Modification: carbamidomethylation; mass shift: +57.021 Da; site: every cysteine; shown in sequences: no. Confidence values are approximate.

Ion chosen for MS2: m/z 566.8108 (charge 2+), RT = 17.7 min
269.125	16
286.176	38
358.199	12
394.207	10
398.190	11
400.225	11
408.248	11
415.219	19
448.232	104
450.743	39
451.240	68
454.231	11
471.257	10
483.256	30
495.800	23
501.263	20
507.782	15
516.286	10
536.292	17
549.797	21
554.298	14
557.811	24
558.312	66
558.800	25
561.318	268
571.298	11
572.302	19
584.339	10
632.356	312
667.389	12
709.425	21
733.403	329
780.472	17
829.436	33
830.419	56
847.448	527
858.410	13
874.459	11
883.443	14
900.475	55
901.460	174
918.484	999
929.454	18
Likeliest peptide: TLANTAICLR
ID confidence: confident, 99%
Theoretical neutral mass: 1131.6070 Da
Backbone bonds with an ion: 7 of 9
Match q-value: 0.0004
From protein: Plasma membrane ATPase (BOH78_1086, A0A099P7H2)
Neutral mass: 1131.607 Da
Fragment ions:
918.48 y8
847.45 y7
733.40 y6
632.36 y5
561.32 y4
901.46 y8-NH3
448.23 y3
830.42 y7-NH3
900.48 y8-H2O
450.74 y8-H2O^2+
286.18 b3
829.44 y7-H2O
483.26 b5-H2O
557.81 prec-H2O^2+
501.26 b5
572.30 b6
415.22 y7-H2O^2+
554.30 b6-H2O
358.20 y6-H2O^2+
400.23 b4
516.29 y9^2+

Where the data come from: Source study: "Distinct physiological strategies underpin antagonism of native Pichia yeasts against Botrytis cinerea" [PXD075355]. Organisms in this study: Pichia kudriavzevii and Pichia kluyveri. The sample: material: cells from culture; treatment: mono-culture. The peptides come from proteins digested with trypsin. Run on timsTOF Pro.